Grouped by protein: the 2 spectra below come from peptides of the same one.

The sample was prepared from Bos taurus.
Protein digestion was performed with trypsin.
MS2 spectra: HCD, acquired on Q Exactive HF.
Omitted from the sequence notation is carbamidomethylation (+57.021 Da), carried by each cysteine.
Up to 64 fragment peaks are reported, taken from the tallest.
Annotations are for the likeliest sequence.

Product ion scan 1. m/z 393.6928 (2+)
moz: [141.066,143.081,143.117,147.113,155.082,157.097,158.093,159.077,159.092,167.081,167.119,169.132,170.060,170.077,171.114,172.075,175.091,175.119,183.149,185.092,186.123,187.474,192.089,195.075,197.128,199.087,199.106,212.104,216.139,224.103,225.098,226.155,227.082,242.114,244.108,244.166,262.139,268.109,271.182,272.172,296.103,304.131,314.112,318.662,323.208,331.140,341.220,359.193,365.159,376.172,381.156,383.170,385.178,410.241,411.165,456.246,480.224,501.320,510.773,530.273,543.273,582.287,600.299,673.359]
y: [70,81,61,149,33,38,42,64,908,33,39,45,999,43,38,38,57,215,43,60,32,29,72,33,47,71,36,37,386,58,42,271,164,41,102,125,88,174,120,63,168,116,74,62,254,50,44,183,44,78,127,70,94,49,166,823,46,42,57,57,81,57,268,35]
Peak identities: 159.09 W immonium; 456.25 y4; 600.30 y6; 323.21 int PPK; 359.19 y3; 244.11 b2; 385.18 prec-NH3++; 262.14 y2; 543.27 y5; 318.66 b6-NH3++; 224.10 int GSP-H2O; 582.29 y6-H2O; 331.14 b3; 410.24 int SPPK; 242.11 int GSP
Ranked matches: {"WGSPPKD": 0.99}

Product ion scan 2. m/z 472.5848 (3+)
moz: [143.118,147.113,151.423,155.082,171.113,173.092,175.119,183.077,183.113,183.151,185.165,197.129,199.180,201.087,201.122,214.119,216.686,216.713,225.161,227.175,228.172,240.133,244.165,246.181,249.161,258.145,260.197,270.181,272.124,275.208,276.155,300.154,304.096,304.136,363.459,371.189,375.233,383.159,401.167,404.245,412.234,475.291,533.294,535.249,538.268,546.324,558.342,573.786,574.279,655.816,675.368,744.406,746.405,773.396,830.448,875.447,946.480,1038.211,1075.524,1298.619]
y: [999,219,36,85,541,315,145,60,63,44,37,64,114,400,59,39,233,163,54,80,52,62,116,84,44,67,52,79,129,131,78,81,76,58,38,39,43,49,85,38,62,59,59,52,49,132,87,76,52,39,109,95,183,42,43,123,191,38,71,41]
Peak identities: 143.12 a2; 171.11 b2; 201.09 int AE; 173.09 int AE-CO; 147.11 y1; 946.48 y9; 746.41 y7; 546.32 y5; 275.21 y2; 272.12 int AEA; 875.45 y8; 675.37 y6; 401.17 int AEAE; 300.15 int VAE; 270.18 b3; 573.79 y11++; 1075.52 y10; 258.15 int EK; 240.13 int EK-H2O; 183.08 int AE-H2O; 475.29 y4; 538.27 y10++; 371.19 int VAEA
Ranked matches: {"GLVAEAEAEAAEKK": 0.99}

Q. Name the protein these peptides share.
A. Pro-opiomelanocortin (POMC, P01190).

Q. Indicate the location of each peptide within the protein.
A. GLVAEAEAEAAEKK (201-214), WGSPPKD (226-232).

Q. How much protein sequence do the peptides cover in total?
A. Covered: 21 of 265 residues = 8%.